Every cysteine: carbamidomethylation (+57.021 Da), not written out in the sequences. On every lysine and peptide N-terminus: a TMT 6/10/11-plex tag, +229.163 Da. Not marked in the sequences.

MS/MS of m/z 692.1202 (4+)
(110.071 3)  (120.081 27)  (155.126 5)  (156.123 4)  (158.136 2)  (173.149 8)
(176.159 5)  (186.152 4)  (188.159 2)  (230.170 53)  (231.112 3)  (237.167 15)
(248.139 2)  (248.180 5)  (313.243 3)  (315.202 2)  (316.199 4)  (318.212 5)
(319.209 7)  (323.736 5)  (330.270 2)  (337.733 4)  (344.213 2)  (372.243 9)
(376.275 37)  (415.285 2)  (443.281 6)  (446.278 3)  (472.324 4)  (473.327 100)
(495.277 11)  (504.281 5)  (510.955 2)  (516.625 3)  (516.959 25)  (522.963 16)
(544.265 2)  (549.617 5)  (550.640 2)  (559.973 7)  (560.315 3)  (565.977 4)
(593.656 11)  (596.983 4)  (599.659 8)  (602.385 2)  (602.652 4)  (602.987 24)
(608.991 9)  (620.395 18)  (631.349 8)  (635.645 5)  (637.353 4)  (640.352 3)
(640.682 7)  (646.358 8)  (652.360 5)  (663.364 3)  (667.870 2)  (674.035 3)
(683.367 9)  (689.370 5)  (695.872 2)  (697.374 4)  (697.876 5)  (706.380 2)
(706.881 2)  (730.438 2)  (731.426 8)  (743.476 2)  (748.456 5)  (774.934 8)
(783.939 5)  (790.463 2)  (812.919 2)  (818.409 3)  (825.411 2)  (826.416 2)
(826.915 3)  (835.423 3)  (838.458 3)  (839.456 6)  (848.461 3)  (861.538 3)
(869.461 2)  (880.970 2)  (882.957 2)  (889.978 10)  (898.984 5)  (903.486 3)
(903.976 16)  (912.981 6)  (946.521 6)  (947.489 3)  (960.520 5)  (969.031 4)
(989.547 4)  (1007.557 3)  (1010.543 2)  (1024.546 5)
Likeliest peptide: SKS[Phospho]MDKSDEELQFPK
Match probability: 75%
Runners-up: S[Phospho]KSMDKSDEELQFPK, 20%
From protein: Protein spire homolog 1 (SPIRE1, Q08AE8) | Organism: Homo sapiens | Precursor neutral mass: 2764.452 Da
Peak assignments under the best match: 473.327 is y2, 230.170 is whole tag, 376.275 is y1, 120.081 is imm F, 620.395 is y3, 903.976 is b10-H3PO4++, 237.167 is y2++, 495.277 is b5-H3PO4++, 372.243 is b3-H3PO4++, 731.426 is y4-NH3, 774.934 is b8-H3PO4++, 839.456 is b9-H3PO4++, 960.520 is b11-H3PO4++, 1024.546 is b12-H3PO4++, 635.645 is b10+++, 689.370 is internal-KSDE, 549.617 is b8+++, 748.456 is y4, 989.547 is b5-H3PO4, 337.733 is b2++, 861.538 is y5, 560.315 is y7++, 602.385 is y3-H2O, 743.476 is b3-H3PO4, 730.438 is y4-H2O, 544.265 is b5++

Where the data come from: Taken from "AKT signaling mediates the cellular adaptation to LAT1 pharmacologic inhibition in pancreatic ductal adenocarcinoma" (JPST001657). The sample was prepared from Homo sapiens. Proteolysis was carried out with trypsin. Instrument = Q Exactive.